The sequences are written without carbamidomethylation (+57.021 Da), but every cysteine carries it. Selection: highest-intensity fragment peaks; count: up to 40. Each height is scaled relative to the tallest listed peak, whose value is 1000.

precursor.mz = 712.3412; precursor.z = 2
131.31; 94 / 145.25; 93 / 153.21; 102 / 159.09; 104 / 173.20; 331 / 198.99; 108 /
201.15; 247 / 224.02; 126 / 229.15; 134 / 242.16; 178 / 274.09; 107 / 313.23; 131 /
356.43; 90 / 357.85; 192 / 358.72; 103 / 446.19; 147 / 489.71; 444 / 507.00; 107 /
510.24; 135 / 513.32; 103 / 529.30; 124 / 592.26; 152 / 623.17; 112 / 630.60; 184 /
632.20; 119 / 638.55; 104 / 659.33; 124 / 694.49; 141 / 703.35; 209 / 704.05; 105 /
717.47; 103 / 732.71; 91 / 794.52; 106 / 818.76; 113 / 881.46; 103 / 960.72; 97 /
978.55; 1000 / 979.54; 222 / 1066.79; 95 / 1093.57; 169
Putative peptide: ATSADPSGNLSFEK
Match confidence: confident, 99%
Modified residues: none
Formula: C60H94N16O24
Explained intensity: 52%
Cleavages seen: 7 of 13
Neutral mass: 1422.668 Da
Stretches of unproven order: A1-T2, S3-A4, G8-N9, S11-K14
Annotation: a2 at 145.25, b2 at 173.20, b3-H2O at 242.16, b4-H2O at 313.23, b5 at 446.19, y9(2+) at 489.71, y4 at 510.24, y5 at 623.17, parent-H2O(2+) at 703.35, y7 at 794.52, y8 at 881.46, y9 at 978.55, y9 iso1 at 979.54, y10 at 1093.57

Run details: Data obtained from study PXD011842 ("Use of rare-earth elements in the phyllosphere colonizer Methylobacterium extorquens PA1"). The biological material was derived from Methylorubrum extorquens PA1. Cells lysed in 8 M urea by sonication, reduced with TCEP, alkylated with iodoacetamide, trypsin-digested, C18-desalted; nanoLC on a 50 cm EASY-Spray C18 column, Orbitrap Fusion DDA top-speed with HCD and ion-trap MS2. For digestion, trypsin was used. Fragmentation: HCD; instrument: Orbitrap Fusion. The fragment scans are low resolution (about ±0.5 m/z).